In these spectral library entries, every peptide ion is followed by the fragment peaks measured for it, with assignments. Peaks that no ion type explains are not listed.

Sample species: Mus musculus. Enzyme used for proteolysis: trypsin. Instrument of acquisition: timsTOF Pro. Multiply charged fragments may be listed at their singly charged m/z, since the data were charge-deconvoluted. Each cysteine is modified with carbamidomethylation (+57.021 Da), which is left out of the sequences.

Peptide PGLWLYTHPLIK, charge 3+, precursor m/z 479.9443
(211.144,7) "internal-PL",(260.194,7) "y2",(268.165,15) "b3",(300.169,8) "internal-LW",(357.190,12) "internal-GLW",(373.279,7) "y3",
(384.164,5) "internal-YTH-H2O",(402.178,10) "internal-YTH",(426.249,6) "a4",(427.251,11) "y7-H2O++",(449.248,5) "internal-THPL",(454.243,32) "b4",
(463.235,5) "internal-WLY",(470.274,4) "internal-GLWL",(470.332,100) "y4",(539.333,15) "a5",(549.314,4) "b5-H2O",(567.328,31) "b5",
(607.392,32) "y5",(702.397,8) "a6",(708.440,52) "y6",(730.390,12) "b6",(813.426,13) "b7-H2O",(831.435,6) "b7",
(853.491,9) "y7-H2O",(871.502,77) "y7",(984.583,38) "y8",(1065.553,4) "b9",(1150.639,14) "a10",(1153.641,26) "y9-NH3",
(1170.664,17) "y9",(1178.633,9) "b10",(1340.773,8) "y11"
Est. probability: 0.99

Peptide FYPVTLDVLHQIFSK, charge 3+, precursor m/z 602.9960
(234.146,4) "y2",(280.165,2) "internal-PVT-H2O",(283.144,15) "a2",(298.175,4) "internal-PVT",(330.164,4) "internal-TLD",(379.208,2) "internal-LHQ",
(381.213,6) "y3",(429.235,5) "internal-VTLD",(486.285,4) "y8++",(492.290,4) "internal-LHQI",(526.288,6) "internal-PVTLD",(605.328,3) "y5-NH3",
(622.356,11) "y5",(625.355,3) "internal-PVTLDV",(759.414,26) "y6",(872.496,15) "y7",(971.567,4) "y8",(1086.589,17) "y9",
(1282.715,4) "y11-H2O",(1300.725,49) "y11",(1381.785,3) "y12-H2O",(1399.792,17) "y12",(1478.834,7) "y13-H2O",(1496.844,100) "y13"
Est. probability: 0.99